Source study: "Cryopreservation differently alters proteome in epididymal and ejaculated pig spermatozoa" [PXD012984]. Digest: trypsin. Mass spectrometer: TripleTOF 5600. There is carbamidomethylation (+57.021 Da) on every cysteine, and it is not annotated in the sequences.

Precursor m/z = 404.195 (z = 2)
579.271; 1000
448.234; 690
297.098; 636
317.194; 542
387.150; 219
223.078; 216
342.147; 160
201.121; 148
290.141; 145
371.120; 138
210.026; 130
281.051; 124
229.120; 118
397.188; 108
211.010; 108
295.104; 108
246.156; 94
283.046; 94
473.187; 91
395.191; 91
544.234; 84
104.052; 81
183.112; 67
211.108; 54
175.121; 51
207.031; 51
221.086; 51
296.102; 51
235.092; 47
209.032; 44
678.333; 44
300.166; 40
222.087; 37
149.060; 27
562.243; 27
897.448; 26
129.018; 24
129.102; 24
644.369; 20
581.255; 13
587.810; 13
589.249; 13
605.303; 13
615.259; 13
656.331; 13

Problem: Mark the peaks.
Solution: 579.271: y5+; 448.234: y4+; 317.194: y3+; 342.147: b3-H2O+; 201.121: a2+; 290.141: y5++; 229.120: b2+; 246.156: y2+; 473.187: b4-H2O+; 395.191: precursor-H2O++; 544.234: b5-H2O+; 104.052: imm. M; 211.108: b2-H2O+; 175.121: y1+; 678.333: y6+; 300.166: y3-NH3+; 562.243: b5+; 615.259: b6-H2O+

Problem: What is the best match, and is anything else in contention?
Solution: EVMMAAR [0.99]

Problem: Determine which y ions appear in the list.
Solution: y1, y2, y3, y4, y5 and y6.